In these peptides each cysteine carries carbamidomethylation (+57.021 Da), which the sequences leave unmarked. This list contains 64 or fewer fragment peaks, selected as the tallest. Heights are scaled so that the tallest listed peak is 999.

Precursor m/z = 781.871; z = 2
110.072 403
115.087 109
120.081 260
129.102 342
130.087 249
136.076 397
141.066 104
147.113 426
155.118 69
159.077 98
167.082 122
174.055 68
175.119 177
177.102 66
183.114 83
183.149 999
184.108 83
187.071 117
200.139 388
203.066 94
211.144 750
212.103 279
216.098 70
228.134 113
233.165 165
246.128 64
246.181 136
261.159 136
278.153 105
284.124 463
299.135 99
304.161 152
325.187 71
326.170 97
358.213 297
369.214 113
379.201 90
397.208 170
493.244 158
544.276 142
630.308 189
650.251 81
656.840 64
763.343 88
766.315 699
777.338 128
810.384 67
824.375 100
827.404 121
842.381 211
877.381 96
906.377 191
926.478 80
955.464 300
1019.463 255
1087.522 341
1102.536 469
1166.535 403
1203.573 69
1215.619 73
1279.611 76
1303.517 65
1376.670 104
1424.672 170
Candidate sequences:
1. ADPLFLEM[+15.9949]HNTMK (0.99)
Intensity explained: 46%
Neutral mass: 1561.727 Da
Labelled peaks: 147.113 (y(1)), 278.153 (y(2)), 379.201 (y(3)), 493.244 (y(4)), 630.308 (y(5)), 777.338 (y(6)), 906.377 (y(7)), 1019.463 (y(8)), 1166.535 (y(9)), 1279.611 (y(10)), 1376.670 (y(11)), 187.071 (b(2)), 284.124 (b(3)), 397.208 (b(4)), 544.276 (b(5)), 129.102 (y(1)-H2O), 130.087 (y(1)-NH3), 842.381 (y(7)-CH4SO), 955.464 (y(8)-CH4SO), 1102.536 (y(9)-CH4SO), 1215.619 (y(10)-CH4SO), 159.077 (a(2)), 369.214 (a(4)), 326.170 (internal DPL), 358.213 (internal PLF), 110.072 (Imm-H), 120.081 (Imm-F)

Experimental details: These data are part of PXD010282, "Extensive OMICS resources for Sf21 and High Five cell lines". The study's record names Spodoptera frugiperda and Trichoplusia ni. Experimental condition: strain: Sf21; material: cells; extract: tryptic peptides, high pH reversed-phase prefractionated; method: MaxQuant Andromeda peak list, HCD FTMS. Digest: trypsin. Where isotope peaks gave a fragment's charge, it was converted to its singly charged m/z.